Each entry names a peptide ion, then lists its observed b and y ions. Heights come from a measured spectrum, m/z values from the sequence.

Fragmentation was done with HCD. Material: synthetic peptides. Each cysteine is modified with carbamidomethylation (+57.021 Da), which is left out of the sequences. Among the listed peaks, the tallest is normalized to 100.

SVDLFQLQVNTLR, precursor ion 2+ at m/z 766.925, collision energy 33
175.119 15 y1
187.108 24 b2
288.203 6 y2
302.135 100 b3
389.251 6 y3
415.219 20 b4
486.285 4 y8^2
503.294 26 y4
559.819 1 y9^2
562.287 6 b5
602.362 32 y5
690.346 3 b6
730.421 57 y6
803.430 2 b7
843.505 70 y7
971.563 71 y8
1118.632 57 y9
1231.716 7 y10
1346.743 13 y11

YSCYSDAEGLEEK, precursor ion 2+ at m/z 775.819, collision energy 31
147.113 7 y1
251.103 19 b2
276.155 11 y2
405.198 14 y3
411.133 28 b3
518.282 5 y4
575.304 32 y5
650.772 18 y11^2
694.288 1 y12^2
704.346 16 y6
775.383 73 y7
890.410 34 y8
977.442 100 y9
1140.505 63 y10
1300.536 23 y11
1387.568 15 y12

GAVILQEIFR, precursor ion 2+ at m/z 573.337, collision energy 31
129.066 3 b2
175.119 11 y1
228.134 65 b3
322.187 13 y2
341.218 27 b4
346.690 2 y5^2
403.232 4 y6^2
435.271 9 y3
454.302 5 b5
459.774 3 y7^2
509.308 1 y8^2
564.314 23 y4
692.373 69 y5
711.404 2 b7
805.457 100 y6
918.541 49 y7
1017.609 4 y8

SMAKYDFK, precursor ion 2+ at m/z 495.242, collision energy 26
147.113 16 y1
219.080 21 b2
290.117 6 b3
294.181 100 y2
350.687 1 y5^2
386.205 12 y6^2
409.208 4 y3
418.212 3 b4
451.726 10 y7^2
572.271 14 y4
581.275 4 b5
696.302 49 b6
700.366 11 y5
771.404 38 y6
843.371 3 b7
902.444 1 y7

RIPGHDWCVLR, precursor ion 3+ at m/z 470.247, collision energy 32
175.119 24 y1
270.192 16 b2
274.155 1 y4^2
281.166 37 b5^2
288.203 10 y2
338.680 79 b6^2
367.194 3 y5^2
367.245 1 b3
387.271 21 y3
424.267 100 b4
431.720 11 b7^2
493.237 12 y7^2
511.735 12 b8^2
521.748 2 y8^2
547.302 65 y4
561.326 10 b5
570.274 9 y9^2
676.353 23 b6
733.381 65 y5
848.408 56 y6
862.432 1 b7
1042.489 1 y8

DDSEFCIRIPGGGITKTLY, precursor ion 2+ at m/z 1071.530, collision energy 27
182.081 4 y1
318.093 3 b3
396.213 3 y3
447.136 7 b4
524.308 17 y4
594.204 3 b5
625.356 13 y5
702.814 4 b13^2
754.235 4 b6
774.932 6 y14^2
809.880 7 b15^2
848.466 14 y15^2
867.319 3 b7
873.928 11 b16^2
909.504 4 y9
912.987 3 y16^2
924.451 100 b17^2
956.503 44 y17^2
980.993 72 b18^2
1006.557 29 y10
1014.017 20 y18^2
1023.420 11 b8
1136.504 51 b9
1275.742 5 y12
1388.826 3 y13
1517.705 7 b14

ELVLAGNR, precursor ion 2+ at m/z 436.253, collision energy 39
175.119 32 y1
243.134 44 b2
289.162 3 y2
342.202 2 b3
346.183 37 y3
417.220 100 y4
530.305 92 y5
629.373 53 y6
742.457 2 y7

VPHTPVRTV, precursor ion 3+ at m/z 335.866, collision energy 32
110.071 43 Imm-H
118.086 2 y1
197.128 2 b2
219.134 3 y2
286.182 8 y5^2
316.182 2 b6^2
334.187 5 b3
375.235 10 y3
405.235 8 y7^2
444.756 11 b8^2
453.761 3 y8^2
474.303 12 y4
571.356 100 y5
672.404 69 y6
809.463 11 y7